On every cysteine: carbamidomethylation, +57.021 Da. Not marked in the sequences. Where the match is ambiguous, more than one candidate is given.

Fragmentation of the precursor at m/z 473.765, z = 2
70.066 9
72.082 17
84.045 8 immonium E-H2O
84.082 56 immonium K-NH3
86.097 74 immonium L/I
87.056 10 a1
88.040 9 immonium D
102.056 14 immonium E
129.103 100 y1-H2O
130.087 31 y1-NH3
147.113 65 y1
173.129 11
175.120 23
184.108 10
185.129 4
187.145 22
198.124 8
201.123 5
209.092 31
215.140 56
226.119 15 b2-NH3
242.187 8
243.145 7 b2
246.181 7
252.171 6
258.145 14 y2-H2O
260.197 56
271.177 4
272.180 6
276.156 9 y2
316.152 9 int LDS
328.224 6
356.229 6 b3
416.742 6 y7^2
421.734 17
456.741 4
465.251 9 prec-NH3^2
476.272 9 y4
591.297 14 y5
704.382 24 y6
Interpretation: NKLDSLEK
ID confidence: very high, 99%
Close rivals: nothing close
Molecular formula: C40H71N11O15
Matched intensity: 61%
Cleavages seen: 6 of 7
Protein: BAR/IMD domain-containing adapter protein 2-like 1 (Baiap2l1, Q9DBJ3)
Position in protein: 128-135
Species: Mus musculus
Precursor neutral mass: 945.515 Da
Order not fixed by the main ion series: S5-L6

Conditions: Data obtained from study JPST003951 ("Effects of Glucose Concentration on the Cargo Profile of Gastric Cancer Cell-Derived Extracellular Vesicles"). The sample analysed here came from Mus musculus. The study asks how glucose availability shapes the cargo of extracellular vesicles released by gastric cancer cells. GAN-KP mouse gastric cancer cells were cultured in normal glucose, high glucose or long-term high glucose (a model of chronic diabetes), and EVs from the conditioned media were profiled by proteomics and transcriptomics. Sample details: strain: GAN-KP gastric cancer cells; material: extracellular vesicles from conditioned medium. Protease: trypsin. Acquired on Q Exactive.